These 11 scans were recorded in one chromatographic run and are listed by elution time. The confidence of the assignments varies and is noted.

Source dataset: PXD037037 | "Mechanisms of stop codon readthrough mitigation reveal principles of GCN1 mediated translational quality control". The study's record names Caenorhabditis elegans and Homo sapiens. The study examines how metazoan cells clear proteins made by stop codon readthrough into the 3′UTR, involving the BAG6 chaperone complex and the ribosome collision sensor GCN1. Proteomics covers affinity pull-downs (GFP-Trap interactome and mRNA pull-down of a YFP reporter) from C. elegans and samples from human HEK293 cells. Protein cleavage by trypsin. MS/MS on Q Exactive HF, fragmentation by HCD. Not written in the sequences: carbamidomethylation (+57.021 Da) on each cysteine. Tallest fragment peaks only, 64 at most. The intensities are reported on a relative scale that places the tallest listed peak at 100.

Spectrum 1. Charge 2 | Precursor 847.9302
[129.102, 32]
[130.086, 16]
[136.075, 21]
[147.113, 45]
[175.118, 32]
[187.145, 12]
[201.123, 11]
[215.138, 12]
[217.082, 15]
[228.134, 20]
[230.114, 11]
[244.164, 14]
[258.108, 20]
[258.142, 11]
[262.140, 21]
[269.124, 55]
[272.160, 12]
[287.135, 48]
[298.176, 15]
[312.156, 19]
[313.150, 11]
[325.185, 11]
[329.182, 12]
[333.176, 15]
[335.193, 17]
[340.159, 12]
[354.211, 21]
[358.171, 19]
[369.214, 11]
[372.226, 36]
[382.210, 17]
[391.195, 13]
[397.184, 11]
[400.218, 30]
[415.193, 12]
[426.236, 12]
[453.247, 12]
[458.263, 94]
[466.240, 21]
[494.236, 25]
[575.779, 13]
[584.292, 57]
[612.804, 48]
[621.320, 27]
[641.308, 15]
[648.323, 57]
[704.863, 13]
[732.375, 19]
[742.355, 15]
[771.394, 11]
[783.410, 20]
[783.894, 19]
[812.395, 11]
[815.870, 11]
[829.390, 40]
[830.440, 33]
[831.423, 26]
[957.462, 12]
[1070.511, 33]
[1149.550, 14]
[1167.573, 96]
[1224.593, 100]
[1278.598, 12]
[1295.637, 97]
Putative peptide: GATGIAGPP[Oxidation]GERGPQGEK
Match confidence: favoured
Neutral mass: 1693.846 Da
Explained peaks: {"147.113": "y1", "333.176": "y3", "957.462": "y9", "1070.511": "y10", "1167.573": "y11", "584.292": "y11^2", "1224.593": "y12", "612.804": "y12^2", "1295.637": "y13", "648.323": "y13^2", "704.863": "y14^2", "783.894": "y16^2", "230.114": "b3", "287.135": "b4", "400.218": "b5", "129.102": "y1-H2O", "130.086": "y1-NH3", "258.142": "y2-H2O", "1149.550": "y11-H2O", "575.779": "y11-NH3^2", "1278.598": "y13-NH3", "269.124": "b4-H2O", "382.210": "b5-H2O", "453.247": "b6-H2O", "372.226": "a5", "272.160": "TGI internal", "340.159": "GPQG internal"}

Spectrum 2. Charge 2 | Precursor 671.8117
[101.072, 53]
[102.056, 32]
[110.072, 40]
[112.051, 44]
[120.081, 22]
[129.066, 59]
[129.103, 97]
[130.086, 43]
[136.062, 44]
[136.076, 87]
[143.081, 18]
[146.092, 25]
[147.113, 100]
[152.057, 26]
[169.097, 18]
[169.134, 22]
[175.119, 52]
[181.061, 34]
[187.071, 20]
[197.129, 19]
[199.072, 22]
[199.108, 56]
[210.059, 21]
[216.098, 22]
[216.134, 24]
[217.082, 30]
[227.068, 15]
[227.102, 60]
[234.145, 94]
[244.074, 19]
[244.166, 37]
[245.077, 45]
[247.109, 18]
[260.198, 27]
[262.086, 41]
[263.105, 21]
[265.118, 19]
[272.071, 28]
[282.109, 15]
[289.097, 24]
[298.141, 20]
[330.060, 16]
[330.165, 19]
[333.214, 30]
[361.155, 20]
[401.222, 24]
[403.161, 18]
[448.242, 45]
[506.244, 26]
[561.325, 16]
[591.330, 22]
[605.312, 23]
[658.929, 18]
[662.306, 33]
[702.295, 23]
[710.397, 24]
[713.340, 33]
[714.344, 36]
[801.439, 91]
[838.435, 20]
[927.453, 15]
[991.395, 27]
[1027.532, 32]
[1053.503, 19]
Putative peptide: QCTNGGYLDVSK selected as M+1
Match confidence: secure
Elemental formula: C55H88N16O21S
Calculated monoisotopic mass: 1340.6031 Da
Explained intensity: 34%
Cleavages seen: 7 of 11
Protein match: EGF-like domain-containing protein (kola-5, Q9XUF9)
Neutral mass: 1341.609 Da (M+1 peak)
Explained peaks: {"147.113": "y1", "234.145": "y2", "333.214": "y3", "448.242": "y4", "561.325": "y5", "838.435": "y8", "289.097": "b2", "129.103": "y1-H2O", "130.086": "y1-NH3", "216.134": "y2-H2O", "272.071": "b2-NH3", "991.395": "b9-H2O", "101.072": "a1", "662.306": "precursor-H2O^2", "136.076": "immonium Y"}

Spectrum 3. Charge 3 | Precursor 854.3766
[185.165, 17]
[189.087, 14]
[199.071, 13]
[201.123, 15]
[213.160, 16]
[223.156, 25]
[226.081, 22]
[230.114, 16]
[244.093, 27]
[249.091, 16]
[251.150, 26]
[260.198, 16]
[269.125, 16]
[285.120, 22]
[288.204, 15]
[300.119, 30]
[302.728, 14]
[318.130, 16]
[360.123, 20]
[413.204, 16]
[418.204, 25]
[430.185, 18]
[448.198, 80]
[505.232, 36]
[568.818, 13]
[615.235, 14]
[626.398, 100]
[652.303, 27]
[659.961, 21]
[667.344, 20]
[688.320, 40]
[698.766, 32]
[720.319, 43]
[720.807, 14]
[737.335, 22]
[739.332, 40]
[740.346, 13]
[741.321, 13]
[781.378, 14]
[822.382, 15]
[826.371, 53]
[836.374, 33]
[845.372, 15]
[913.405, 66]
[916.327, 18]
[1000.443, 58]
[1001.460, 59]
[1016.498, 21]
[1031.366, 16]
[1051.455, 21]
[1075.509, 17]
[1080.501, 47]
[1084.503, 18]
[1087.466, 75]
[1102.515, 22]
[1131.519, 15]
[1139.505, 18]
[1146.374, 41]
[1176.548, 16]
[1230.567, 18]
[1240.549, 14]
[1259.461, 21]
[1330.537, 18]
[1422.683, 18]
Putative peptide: DTTIVHGGGYTQNESSSSSFSGGER selected as M+1
Match confidence: probable
Elemental formula: C104H158N32O44
Calculated monoisotopic mass: 2559.1110 Da
Explained intensity: 50%
Cleavages seen: 14 of 24
Protein match: Transmembrane cell adhesion receptor mua-3 (mua-3, P34576)
Neutral mass: 2560.108 Da (M+1 peak)
Explained peaks: {"418.204": "y4", "505.232": "y5", "652.303": "y6", "739.332": "y7", "826.371": "y8", "913.405": "y9", "1000.443": "y10", "1087.466": "y11", "1330.537": "y13", "318.130": "b3", "667.344": "b6", "781.378": "b8", "1001.460": "b10", "1102.515": "b11", "1230.567": "b12", "737.335": "b14^2", "448.198": "y9-H2O^2", "720.807": "y14-H2O^2", "199.071": "b2-H2O", "300.119": "b3-H2O", "413.204": "b4-H2O", "1084.503": "b11-H2O", "189.087": "a2", "185.165": "IV-CO internal", "213.160": "IV internal", "226.081": "NE-H2O internal", "230.114": "TQ internal", "244.093": "NE internal"}

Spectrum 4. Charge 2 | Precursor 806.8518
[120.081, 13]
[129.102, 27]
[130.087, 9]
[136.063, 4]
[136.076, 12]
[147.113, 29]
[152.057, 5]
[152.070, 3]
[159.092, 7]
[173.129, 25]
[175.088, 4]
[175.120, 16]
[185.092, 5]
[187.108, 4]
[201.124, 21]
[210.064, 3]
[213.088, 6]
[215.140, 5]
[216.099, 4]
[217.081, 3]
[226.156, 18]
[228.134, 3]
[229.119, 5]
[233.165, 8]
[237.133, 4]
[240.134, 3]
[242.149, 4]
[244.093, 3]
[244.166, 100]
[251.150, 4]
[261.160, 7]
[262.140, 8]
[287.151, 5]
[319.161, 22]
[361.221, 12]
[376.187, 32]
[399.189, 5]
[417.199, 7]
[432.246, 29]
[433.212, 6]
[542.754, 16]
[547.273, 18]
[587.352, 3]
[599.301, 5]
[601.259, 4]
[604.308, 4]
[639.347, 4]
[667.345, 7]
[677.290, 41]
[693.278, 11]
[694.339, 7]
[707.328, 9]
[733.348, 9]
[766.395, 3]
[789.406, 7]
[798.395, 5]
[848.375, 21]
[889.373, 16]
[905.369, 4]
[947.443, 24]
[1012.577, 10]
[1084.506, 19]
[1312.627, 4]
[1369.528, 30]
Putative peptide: FREEDPDW[Oxidation]YDPK
Match confidence: outside chance
Neutral mass: 1611.689 Da
Explained peaks: {"147.113": "y1", "244.166": "y2", "433.212": "b3", "677.290": "b5", "889.373": "b7", "1369.528": "b10", "129.102": "y1-H2O", "130.087": "y1-NH3", "226.156": "y2-H2O", "287.151": "b2-NH3", "120.081": "immonium F", "136.076": "immonium Y", "159.092": "immonium W"}

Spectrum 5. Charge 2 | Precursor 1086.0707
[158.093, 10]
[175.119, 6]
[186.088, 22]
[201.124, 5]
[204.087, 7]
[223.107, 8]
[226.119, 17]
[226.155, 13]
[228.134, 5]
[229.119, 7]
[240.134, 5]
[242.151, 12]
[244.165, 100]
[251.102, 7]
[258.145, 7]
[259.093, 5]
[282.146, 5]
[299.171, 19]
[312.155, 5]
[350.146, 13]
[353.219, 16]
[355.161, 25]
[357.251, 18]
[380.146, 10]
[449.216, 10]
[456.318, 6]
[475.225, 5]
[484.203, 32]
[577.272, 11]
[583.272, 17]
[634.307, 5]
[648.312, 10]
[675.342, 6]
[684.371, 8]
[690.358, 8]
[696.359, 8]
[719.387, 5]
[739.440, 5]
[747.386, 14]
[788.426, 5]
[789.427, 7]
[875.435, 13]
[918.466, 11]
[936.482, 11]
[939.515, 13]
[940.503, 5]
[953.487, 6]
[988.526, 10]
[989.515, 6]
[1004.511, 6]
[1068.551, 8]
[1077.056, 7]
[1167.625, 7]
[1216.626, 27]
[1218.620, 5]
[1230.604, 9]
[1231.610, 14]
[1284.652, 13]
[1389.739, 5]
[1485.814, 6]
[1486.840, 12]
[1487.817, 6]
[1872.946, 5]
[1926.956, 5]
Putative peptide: no peptide assigned
Neutral mass: 2170.127 Da

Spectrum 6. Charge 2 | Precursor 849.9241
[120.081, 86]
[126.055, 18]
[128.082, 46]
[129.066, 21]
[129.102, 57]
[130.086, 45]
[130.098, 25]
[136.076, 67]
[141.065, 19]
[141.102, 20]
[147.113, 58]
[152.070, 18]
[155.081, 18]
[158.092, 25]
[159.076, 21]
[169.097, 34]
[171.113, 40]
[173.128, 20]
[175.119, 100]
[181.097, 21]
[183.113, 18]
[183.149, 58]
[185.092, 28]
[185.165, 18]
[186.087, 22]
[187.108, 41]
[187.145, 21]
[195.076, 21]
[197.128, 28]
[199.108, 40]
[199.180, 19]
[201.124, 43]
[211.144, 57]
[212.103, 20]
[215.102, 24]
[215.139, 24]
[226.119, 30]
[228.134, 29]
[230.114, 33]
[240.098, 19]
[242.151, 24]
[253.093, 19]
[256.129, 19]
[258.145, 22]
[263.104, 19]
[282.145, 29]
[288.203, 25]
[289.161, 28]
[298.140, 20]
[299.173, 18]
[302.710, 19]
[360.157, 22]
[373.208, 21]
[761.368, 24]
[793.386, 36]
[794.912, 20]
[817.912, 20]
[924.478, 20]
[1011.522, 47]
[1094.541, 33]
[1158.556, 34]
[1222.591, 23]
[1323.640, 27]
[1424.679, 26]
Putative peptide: LPTTQM[Dioxidation]SSQLEYLR
Match confidence: uncertain
Neutral mass: 1697.834 Da
Explained peaks: {"175.119": "y1", "288.203": "y2", "1158.556": "y9", "793.386": "y13^2", "211.144": "b2", "158.092": "y1-NH3", "183.149": "a2", "136.076": "immonium Y"}

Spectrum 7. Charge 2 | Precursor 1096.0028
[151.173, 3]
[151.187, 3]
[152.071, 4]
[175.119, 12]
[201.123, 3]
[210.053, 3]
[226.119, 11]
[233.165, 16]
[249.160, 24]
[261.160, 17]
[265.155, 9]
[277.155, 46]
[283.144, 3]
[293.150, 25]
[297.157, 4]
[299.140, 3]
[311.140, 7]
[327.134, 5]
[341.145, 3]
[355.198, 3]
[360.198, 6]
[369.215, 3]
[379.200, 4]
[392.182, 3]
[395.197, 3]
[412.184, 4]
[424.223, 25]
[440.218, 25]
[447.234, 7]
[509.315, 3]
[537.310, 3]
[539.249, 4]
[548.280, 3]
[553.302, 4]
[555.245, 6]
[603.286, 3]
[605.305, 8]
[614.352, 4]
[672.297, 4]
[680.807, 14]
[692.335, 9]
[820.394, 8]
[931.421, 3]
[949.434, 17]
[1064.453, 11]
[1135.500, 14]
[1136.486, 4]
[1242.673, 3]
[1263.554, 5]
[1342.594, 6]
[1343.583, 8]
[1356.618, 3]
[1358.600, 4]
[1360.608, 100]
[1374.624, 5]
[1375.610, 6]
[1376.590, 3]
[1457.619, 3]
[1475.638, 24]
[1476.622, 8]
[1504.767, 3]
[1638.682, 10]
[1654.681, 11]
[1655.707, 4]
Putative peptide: no confident match
Neutral mass: 2189.991 Da

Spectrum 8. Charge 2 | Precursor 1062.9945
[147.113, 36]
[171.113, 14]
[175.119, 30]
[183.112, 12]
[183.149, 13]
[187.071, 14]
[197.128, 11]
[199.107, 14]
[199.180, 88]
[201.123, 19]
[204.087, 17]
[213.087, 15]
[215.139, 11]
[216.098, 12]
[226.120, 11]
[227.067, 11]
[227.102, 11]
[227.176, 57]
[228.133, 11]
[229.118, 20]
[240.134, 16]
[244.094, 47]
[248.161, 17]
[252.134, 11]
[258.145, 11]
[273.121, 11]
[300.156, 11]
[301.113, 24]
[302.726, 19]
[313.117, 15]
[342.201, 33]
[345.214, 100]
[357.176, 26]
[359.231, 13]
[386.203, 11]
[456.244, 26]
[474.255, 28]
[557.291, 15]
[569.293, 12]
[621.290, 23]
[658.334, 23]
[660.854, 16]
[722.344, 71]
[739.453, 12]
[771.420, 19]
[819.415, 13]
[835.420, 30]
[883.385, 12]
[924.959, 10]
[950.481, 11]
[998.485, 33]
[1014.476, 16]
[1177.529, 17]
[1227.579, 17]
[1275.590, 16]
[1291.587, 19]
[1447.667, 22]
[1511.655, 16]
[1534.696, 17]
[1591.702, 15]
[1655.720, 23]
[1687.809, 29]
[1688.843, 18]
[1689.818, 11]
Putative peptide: LLDQGSGYNYYITM[Dioxidation]EPTK
Match confidence: favoured
Neutral mass: 2123.974 Da
Explained peaks: {"147.113": "y1", "248.161": "y2", "345.214": "y3", "474.255": "y4", "1014.476": "y8", "1177.529": "y9", "1291.587": "y10", "1511.655": "y12", "1655.720": "y14", "227.176": "b2", "342.201": "b3", "456.244": "y4-H2O", "883.385": "y15-H2O^2", "199.180": "a2", "273.121": "QGS internal", "301.113": "DQG internal", "357.176": "LDQ internal"}

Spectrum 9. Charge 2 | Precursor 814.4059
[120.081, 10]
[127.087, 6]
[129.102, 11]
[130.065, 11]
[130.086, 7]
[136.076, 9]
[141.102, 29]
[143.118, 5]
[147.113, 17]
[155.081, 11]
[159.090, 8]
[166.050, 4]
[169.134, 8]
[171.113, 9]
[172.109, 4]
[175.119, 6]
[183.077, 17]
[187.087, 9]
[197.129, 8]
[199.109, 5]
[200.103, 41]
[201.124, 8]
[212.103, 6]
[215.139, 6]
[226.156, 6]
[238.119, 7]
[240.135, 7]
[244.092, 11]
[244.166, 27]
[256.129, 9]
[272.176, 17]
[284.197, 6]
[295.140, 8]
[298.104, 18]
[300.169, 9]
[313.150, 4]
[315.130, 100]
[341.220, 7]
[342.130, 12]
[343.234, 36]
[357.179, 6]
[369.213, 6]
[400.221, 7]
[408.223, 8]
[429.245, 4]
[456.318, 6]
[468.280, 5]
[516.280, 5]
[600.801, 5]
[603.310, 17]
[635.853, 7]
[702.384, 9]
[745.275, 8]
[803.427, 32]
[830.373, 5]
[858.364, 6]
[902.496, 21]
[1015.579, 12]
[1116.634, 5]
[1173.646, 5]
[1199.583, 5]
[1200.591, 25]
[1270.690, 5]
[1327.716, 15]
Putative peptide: AQDLPEDW[Dioxidation]NALPVK
Match confidence: outside chance
Neutral mass: 1626.797 Da
Explained peaks: {"147.113": "y1", "343.234": "y3", "456.318": "y4", "1200.591": "y10", "600.801": "y10^2", "200.103": "b2", "315.130": "b3", "129.102": "y1-H2O", "130.086": "y1-NH3", "183.077": "b2-NH3", "298.104": "b3-NH3", "172.109": "a2", "342.130": "PED internal", "357.179": "QDL internal", "745.275": "PEDW[Dioxidation]NA internal", "159.090": "immonium W"}

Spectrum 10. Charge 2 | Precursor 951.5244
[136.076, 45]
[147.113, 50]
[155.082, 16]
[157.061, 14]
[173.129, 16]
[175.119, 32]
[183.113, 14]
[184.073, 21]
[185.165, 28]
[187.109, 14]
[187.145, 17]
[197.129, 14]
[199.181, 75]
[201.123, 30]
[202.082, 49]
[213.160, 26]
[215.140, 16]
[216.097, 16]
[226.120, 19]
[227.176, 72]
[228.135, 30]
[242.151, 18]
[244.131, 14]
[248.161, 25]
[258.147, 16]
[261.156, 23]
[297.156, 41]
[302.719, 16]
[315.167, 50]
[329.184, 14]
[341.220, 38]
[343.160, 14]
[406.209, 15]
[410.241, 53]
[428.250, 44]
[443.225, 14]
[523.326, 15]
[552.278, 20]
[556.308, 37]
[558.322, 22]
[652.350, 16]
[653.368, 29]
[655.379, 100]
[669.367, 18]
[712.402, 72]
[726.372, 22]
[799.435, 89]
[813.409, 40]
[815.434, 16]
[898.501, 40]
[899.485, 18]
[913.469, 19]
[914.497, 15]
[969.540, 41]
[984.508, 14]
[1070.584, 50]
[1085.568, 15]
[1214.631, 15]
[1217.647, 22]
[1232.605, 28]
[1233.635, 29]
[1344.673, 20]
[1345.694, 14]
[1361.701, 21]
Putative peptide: no confident match
Neutral mass: 1901.034 Da

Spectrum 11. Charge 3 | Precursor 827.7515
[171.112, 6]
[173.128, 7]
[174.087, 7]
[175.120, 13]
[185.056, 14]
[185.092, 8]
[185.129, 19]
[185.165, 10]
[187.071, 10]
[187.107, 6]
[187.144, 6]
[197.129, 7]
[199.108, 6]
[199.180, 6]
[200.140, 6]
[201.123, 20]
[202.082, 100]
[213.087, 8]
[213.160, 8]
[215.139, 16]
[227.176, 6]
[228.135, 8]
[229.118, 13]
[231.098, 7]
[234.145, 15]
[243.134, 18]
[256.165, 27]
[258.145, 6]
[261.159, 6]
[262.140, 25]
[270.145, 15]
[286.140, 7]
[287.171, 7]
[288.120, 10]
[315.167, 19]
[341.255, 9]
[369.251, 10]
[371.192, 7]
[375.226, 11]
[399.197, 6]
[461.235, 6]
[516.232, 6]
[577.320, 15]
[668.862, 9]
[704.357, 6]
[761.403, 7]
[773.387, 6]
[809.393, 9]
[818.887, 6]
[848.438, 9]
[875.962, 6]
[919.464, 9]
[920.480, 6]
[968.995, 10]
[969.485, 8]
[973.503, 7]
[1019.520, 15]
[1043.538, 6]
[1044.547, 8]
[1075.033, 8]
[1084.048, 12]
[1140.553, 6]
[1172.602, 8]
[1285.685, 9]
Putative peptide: SNIETGEVSLDYRP[Oxidation]VIDTTLDK
Match confidence: outside chance
Neutral mass: 2480.233 Da
Explained peaks: {"262.140": "y2", "375.226": "y3", "577.320": "y5", "668.862": "y11^2", "875.962": "y15^2", "968.995": "y17^2", "1019.520": "y18^2", "1084.048": "y19^2", "202.082": "b2", "315.167": "b3", "1075.033": "y19-H2O^2", "185.056": "b2-NH3", "174.087": "a2", "287.171": "a3", "286.140": "GEV internal", "288.120": "ETG internal"}